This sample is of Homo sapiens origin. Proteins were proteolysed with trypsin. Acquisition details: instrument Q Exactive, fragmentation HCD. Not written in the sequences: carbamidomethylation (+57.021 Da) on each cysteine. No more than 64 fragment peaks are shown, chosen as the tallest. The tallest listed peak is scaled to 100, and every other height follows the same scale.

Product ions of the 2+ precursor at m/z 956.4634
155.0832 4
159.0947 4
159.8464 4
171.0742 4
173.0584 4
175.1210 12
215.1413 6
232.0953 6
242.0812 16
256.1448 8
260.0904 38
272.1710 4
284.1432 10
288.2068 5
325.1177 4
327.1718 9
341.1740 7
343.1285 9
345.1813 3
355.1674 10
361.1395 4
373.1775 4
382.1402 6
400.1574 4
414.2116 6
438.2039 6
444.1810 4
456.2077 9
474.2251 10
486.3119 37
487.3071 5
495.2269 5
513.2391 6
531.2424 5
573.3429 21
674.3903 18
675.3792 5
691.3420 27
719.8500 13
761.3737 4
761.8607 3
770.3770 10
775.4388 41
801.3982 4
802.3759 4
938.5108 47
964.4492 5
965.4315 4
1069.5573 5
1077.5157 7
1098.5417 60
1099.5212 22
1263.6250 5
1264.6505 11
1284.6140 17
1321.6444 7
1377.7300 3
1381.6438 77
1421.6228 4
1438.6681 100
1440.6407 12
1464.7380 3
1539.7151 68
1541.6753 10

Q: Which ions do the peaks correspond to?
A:
175.12 y1
288.21 y2
486.31 y4
573.34 y5
674.39 y6
775.44 y7
938.51 y8
1098.54 y9
1284.61 y10
691.34 y11^2+
719.85 y12^2+
770.38 y13^2+
173.06 b2
260.09 b3
373.18 b4
474.23 b5
531.24 b6
761.37 y13-18^2+
761.86 y13-17^2+
242.08 b3-18
355.17 b4-18
456.21 b5-18
513.24 b6-18
232.10 a3
345.18 a4
155.08 int GP
215.14 int IT
284.14 int PW
159.09 W immonium

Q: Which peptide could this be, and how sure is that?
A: DGSITGPWCYTTSPTLR (confident, 99%)

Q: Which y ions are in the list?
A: y1, y2, y4, y5, y6, y7, y8, y9, y10, y11, y12 and y13.

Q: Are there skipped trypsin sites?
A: Missed sites: 0.

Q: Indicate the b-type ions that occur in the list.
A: b2, b3, b4, b5 and b6.